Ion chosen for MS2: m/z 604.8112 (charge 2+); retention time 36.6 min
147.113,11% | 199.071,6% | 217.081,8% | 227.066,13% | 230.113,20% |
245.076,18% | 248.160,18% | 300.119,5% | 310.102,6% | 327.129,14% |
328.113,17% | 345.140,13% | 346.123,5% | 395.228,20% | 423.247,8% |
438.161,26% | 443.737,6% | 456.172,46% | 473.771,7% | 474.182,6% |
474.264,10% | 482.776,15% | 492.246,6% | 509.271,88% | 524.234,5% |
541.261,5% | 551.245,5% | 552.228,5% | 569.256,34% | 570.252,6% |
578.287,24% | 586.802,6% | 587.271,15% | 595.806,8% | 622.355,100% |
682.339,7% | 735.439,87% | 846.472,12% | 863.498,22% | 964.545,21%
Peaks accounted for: 147.113: y1, 248.160: y2, 395.228: y3, 509.271: y4, 622.355: y5, 735.439: y6, 863.498: y7, 964.545: y8, 482.776: y8++, 245.076: b2, 346.123: b3, 474.182: b4, 587.271: b5, 492.246: y4-NH3, 846.472: y7-NH3, 423.247: y7-H2O++, 473.771: y8-H2O++, 474.264: y8-NH3++, 227.066: b2-H2O, 328.113: b3-H2O, 456.172: b4-H2O, 569.256: b5-H2O, 682.339: b6-H2O, 217.081: a2, 595.806: p-H2O++, 230.113: internal-TQ, 327.129: internal-DTQ-H2O, 345.140: internal-DTQ
Likeliest peptide: EDTQLINFTK
Est. probability: 99%
Modified residues: none
Formula: C53H85N13O19
Calculated mass: 1207.6085 Da
Share of listed intensity explained: 86%
Backbone bonds with an ion: 8 of 9
Neutral mass: 1207.608 Da
Order not fixed by the main ion series: E1-D2

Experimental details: Sample details: run type: standard. For these spectra the fragmentation method was HCD. These are synthetic peptides, not a digest.